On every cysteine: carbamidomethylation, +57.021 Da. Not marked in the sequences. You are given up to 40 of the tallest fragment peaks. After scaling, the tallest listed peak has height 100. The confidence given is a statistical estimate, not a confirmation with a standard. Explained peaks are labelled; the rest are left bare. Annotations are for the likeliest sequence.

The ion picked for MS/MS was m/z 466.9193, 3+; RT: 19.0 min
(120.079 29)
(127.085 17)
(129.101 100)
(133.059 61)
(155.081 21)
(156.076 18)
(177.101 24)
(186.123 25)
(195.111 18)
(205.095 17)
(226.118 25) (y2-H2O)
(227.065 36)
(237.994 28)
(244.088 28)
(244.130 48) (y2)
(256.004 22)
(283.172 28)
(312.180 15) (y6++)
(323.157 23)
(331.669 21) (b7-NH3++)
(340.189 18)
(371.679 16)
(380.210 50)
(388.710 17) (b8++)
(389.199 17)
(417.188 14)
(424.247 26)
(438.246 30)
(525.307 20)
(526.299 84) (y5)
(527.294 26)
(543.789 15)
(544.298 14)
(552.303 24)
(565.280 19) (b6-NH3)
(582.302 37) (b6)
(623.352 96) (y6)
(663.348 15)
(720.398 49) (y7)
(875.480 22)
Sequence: GNKPQGPPPPGKPQ
ID confidence: 0.90
Formula: C62H99N19O18; Monoisotopic mass: 1397.7415 Da; Explained intensity: 34%; Neutral mass: 1397.736 Da; Order not shown by the fragments: G1-G6, P10-K12, P13-Q14

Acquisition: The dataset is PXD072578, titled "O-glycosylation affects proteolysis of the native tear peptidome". Origin (species): Homo sapiens. Conditions of this sample: material: tear fluid; extract: endogenous peptides (10 kDa filtrate). These peptides were analyzed without prior protease digestion. Note that the data were acquired on Orbitrap Eclipse with HCD fragmentation.